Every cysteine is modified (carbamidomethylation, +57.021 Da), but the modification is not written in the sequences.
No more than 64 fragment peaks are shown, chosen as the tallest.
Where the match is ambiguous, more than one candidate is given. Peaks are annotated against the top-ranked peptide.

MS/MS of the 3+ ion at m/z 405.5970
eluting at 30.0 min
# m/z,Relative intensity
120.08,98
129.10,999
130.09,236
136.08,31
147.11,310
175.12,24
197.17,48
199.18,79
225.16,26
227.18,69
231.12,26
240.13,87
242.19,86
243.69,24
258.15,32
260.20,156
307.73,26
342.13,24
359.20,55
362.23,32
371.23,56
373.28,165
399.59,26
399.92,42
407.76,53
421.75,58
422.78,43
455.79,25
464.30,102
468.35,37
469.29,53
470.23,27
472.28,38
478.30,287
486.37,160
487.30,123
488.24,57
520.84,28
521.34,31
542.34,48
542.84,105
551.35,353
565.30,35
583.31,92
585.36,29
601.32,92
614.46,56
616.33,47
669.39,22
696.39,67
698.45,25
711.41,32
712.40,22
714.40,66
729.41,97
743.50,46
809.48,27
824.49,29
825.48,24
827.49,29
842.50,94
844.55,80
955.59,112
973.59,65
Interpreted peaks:
129.10 → y(1)-H2O
130.09 → y(1)-NH3
147.11 → y(1)
199.18 → internal-IL-CO
225.16 → b(2)-NH3
227.18 → internal-IL
240.13 → internal-KE-H2O
242.19 → b(2)
243.69 → y(4)++
258.15 → internal-KE
260.20 → y(2)
307.73 → y(5)++
371.23 → b(3)
373.28 → y(3)
399.59 → prec-H2O+++
399.92 → prec-NH3+++
421.75 → b(7)++
422.78 → y(7)++
468.35 → y(4)-H2O
469.29 → b(8)-H2O++
472.28 → b(4)
478.30 → b(8)++
486.37 → y(4)
487.30 → y(8)++
542.34 → y(9)-H2O++
542.84 → y(9)-NH3++
551.35 → y(9)++
583.31 → b(5)-H2O
601.32 → b(5)
614.46 → y(5)
711.41 → b(6)-H2O
729.41 → b(6)
743.50 → y(6)
824.49 → b(7)-H2O
825.48 → b(7)-NH3
842.50 → b(7)
844.55 → y(7)
955.59 → b(8)
973.59 → y(8)
Candidates:
#1 LKETEKILIK [99%]
Modifications: none | Elemental formula: C56H103N13O16 | Monoisotopic mass: 1213.7646 Da | Mass error: +3.8 ppm | Intensity explained: 82% | Bond coverage: 9 of 9 | Protein: Charged multivesicular body protein 4a (CHMP4A, Q9BY43) | Species: Homo sapiens | Residues the ladder does not order: none

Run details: Taxonomy: Homo sapiens. Digestion of the proteins employed trypsin. How were the ions fragmented? By HCD.